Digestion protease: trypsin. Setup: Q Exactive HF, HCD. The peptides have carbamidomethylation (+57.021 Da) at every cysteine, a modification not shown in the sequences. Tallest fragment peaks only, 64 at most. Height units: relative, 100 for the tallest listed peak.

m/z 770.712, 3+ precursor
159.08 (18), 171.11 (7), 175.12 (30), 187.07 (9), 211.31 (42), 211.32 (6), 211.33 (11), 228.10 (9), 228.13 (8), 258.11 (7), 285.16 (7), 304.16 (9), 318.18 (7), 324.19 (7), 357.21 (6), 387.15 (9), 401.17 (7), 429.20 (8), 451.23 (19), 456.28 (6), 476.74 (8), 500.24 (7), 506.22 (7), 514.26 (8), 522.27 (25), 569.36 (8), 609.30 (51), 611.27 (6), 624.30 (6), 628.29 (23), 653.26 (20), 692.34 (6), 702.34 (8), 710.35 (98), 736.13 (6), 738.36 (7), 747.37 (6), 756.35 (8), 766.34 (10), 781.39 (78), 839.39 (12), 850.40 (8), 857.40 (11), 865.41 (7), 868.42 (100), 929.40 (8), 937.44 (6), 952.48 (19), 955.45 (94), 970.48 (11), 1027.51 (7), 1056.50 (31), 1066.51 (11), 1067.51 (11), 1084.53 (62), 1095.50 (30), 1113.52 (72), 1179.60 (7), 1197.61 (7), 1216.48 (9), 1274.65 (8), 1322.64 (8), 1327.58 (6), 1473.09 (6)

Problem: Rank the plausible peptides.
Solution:
#1 AN[+0.9840]AELQQTLGGLGTSSATSAFER	98%

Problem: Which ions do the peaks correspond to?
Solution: y1 (175.12), y2 (304.16), y3 (451.23), y4 (522.27), y5 (609.30), y6 (710.35), y7 (781.39), y8 (868.42), y9 (955.45), y10 (1056.50), y11 (1113.52), b2 (187.07), b3 (258.11), b4 (387.15), b5 (500.24), b6 (628.29), b7 (756.35), b8 (857.40), b9 (970.48), b10 (1027.51), b11 (1084.53), b12 (1197.61), y6-H2O (692.34), y8-H2O (850.40), y9-H2O (937.44), y11-H2O (1095.50), y14-H2O (1322.64), b6-NH3 (611.27), b8-H2O (839.39), b9-H2O (952.48), b11-H2O (1066.51), b12-H2O (1179.60), a2 (159.08), internal LG (171.11), internal LGG (228.13), internal GGLG (285.16), internal N[+0.9840]AEL (429.20), b11-H2O 13C (1067.51)

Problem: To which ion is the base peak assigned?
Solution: m/z 868.42, ion y8, the last 8 residues (SATSAFER), charge 1+.

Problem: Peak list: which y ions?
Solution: y1, y2, y3, y4, y5, y6, y7, y8, y9, y10 and y11.